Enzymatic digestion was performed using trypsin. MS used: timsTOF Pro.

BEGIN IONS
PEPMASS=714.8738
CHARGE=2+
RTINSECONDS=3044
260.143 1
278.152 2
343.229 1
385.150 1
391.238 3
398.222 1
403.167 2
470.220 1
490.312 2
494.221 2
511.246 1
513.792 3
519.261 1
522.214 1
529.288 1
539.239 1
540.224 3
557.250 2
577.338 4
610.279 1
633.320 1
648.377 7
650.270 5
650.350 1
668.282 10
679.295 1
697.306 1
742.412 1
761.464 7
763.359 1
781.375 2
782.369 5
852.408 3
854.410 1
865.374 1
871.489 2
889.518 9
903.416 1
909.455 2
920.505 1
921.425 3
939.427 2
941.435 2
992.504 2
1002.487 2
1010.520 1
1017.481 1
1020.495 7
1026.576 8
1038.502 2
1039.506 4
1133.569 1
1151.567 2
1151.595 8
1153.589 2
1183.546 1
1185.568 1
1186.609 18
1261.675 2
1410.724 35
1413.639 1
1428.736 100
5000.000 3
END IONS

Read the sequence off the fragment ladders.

Since the precursor at m/z 714.8738 has charge 2+, its neutral mass is 1427.733 Da.

y-ion ladder, read starting at the C-terminus, from H2O plus a proton (19.018):
y2 278.152: +259.134 = a gap that may be K + M (this step gives no order)
y3 391.238: +113.086 = L/I
y4 490.312: +99.074 = V
y5 577.338: +87.026 = S
y6 648.377: +71.039 = A
y7 761.464: +113.087 = L/I
y8 889.518: +128.054 = Q
y9 1026.576: +137.058 = H
y10 1186.609: +160.033 = C(+57.02)
Beyond the last y ion, up to the whole peptide (MH+): 242.13 = a gap that may be E + L/I, or K + N (this step gives no order)

In the b series, reading runs from the N-terminus and begins at a proton (1.007):
b? 403.167: +402.160 = a gap (residues unknown)
b? 540.224: +137.057 = H
b? 668.282: +128.058 = Q
b? 781.375: +113.093 = L/I
b? 852.408: +71.033 = A
b? 939.427: +87.019 = S
b? 1038.502: +99.075 = V
b? 1151.595: +113.093 = L/I
From: last b ion; to: whole peptide (MH+ - H2O); difference: 259.13 = a gap that may be K + M (this step gives no order)

Partial sequence: {242.13}C[+57.0215]HQLASVL{259.134}. Read L as L or I.

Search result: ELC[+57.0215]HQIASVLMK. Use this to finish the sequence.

242.13: EL, 242.127 by calculation
259.134: MK, 259.135 by calculation
Whole peptide: calculated 1427.726 Da, measured 1427.733.

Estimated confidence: confident
Assigned peaks:
- y(2), 278.152
- y(3), 391.238
- y(4), 490.312
- y(5), 577.338
- y(6), 648.377
- y(7), 761.464
- y(8), 889.518
- y(9), 1026.576
- y(9)(2+), 513.792
- y(10), 1186.609
- y(11)(2+), 650.350
- b(3), 403.167
- b(4), 540.224
- b(5), 668.282
- b(6), 781.375
- b(7), 852.408
- b(8), 939.427
- b(8)(2+), 470.220
- b(9), 1038.502
- b(10), 1151.595
- y(2)-H2O, 260.143
- b(3)-H2O, 385.150
- b(4)-H2O, 522.214
- b(5)-H2O, 650.270
- b(6)-H2O, 763.359
- b(8)-H2O, 921.425
- b(9)-H2O, 1020.495
- b(9)-NH3(2+), 511.246
- b(10)-H2O, 1133.569
- p, 1428.736
- int(LC[+57.0215]HQ), 539.239